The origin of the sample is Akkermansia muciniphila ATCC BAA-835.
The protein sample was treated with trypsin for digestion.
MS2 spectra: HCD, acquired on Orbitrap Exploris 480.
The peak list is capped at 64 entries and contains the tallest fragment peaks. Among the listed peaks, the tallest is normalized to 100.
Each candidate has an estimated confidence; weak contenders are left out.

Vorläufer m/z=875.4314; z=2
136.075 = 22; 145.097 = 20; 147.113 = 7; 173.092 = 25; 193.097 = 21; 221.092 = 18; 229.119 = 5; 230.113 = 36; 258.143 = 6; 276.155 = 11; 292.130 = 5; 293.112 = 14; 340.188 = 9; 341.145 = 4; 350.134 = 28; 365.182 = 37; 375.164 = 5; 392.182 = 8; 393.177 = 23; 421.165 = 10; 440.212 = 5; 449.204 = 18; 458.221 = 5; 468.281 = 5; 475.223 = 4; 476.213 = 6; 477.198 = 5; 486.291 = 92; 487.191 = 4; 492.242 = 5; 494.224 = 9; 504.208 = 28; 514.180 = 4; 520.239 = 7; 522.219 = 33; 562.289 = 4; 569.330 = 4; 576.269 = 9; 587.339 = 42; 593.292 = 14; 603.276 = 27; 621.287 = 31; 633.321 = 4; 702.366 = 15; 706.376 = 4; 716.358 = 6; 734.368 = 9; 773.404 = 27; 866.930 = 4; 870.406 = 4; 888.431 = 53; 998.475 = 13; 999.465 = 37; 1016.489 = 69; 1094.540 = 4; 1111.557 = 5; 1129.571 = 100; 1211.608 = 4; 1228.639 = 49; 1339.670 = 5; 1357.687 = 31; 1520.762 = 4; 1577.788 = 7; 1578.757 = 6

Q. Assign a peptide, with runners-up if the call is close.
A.
- TAGYEVIQDADTPLEK (0.99)

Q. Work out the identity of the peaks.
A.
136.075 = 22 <imm. Y>; 145.097 = 20 <a2>; 147.113 = 7 <y1>; 173.092 = 25 <b2>; 193.097 = 21 <int(GY-CO)>; 221.092 = 18 <int(GY)>; 229.119 = 5 <int(EV)>; 230.113 = 36 <b3>; 258.143 = 6 <y2-H2O>; 276.155 = 11 <y2>; 292.130 = 5 <int(AGY)>; 293.112 = 14 <int(YE)>; 340.188 = 9 <int(PLE)>; 341.145 = 4 <none>; 350.134 = 28 <int(GYE)>; 365.182 = 37 <a4>; 375.164 = 5 <b4-H2O>; 392.182 = 8 <int(YEV)>; 393.177 = 23 <b4>; 421.165 = 10 <none>; 440.212 = 5 <none>; 449.204 = 18 <int(GYEV)>; 458.221 = 5 <none>; 468.281 = 5 <y4-H2O>; 475.223 = 4 <none>; 476.213 = 6 <none>; 477.198 = 5 <none>; 486.291 = 92 <y4>; 487.191 = 4 <none>; 492.242 = 5 <none>; 494.224 = 9 <a5>; 504.208 = 28 <b5-H2O>; 514.180 = 4 <none>; 520.239 = 7 <none>; 522.219 = 33 <b5>; 562.289 = 4 <none>; 569.330 = 4 <y5-H2O>; 576.269 = 9 <none>; 587.339 = 42 <y5>; 593.292 = 14 <a6>; 603.276 = 27 <b6-H2O>; 621.287 = 31 <b6>; 633.321 = 4 <none>; 702.366 = 15 <y6>; 706.376 = 4 <a7>; 716.358 = 6 <b7-H2O>; 734.368 = 9 <b7>; 773.404 = 27 <y7>; 866.930 = 4 <none>; 870.406 = 4 <none>; 888.431 = 53 <y8>; 998.475 = 13 <y9-H2O>; 999.465 = 37 <y9-NH3>; 1016.489 = 69 <y9>; 1094.540 = 4 <none>; 1111.557 = 5 <y10-H2O>; 1129.571 = 100 <y10>; 1211.608 = 4 <y11-NH3>; 1228.639 = 49 <y11>; 1339.670 = 5 <y12-H2O>; 1357.687 = 31 <y12>; 1520.762 = 4 <none>; 1577.788 = 7 <none>; 1578.757 = 6 <none>

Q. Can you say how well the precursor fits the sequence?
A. The error is +0.8 ppm, given a calculated m/z of 875.4307.